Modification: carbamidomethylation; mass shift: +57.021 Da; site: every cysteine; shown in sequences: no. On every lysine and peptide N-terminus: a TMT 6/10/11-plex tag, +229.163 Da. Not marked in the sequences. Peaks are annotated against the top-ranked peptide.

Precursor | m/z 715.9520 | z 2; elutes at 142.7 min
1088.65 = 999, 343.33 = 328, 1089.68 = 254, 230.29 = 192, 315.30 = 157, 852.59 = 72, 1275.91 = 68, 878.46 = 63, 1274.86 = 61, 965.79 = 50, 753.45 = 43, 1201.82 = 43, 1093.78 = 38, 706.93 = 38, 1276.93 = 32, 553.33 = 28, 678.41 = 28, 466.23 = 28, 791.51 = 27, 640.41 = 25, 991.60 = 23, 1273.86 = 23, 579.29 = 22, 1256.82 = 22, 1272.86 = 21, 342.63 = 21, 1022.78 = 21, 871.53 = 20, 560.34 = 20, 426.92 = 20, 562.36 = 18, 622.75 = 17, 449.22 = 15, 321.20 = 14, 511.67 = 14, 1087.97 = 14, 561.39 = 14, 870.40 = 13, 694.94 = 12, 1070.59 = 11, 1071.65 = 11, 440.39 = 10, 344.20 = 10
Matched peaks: a1 at 315.30; b1 at 343.33; y4 at 466.23; b3 at 553.33; y5 at 579.29; b4 at 640.41; y6 at 678.41; precursor-H2O++ at 706.93; b5 at 753.45; y7 at 791.51; b6 at 852.59; y8 at 878.46; b7 at 965.79; y9 at 991.60; b8 at 1022.78; y10-H2O at 1070.59; y10 at 1088.65; y10 M+1 at 1089.68; b9 at 1093.78; b10 at 1256.82
Proposed peptide: LPISLVIGAYR
Estimated probability: 99%
Alternatives: nothing close
Formula: C65[13C]4H116N15[15N]O16 | Monoisotopic mass: 1429.8860 Da | Mass error: +2.4 ppm | Cleavages seen: 10 of 10 | Source protein: Aspartate aminotransferase (PAPYR_930, A0ABQ8UXL7) | Location: 44-54 | Organism: Paratrimastix pyriformis | Stretches of unproven order: none

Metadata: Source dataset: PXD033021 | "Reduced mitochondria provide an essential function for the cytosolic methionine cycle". Sample species: Paratrimastix pyriformis. Experimental condition: material: cells; tmt channels: differential centrifugation subcellular fractions (LOPIT). The peptides result from digestion with trypsin. MS/MS on Orbitrap Fusion, fragmentation by CID. Expect fragment mass errors of up to 0.5 m/z.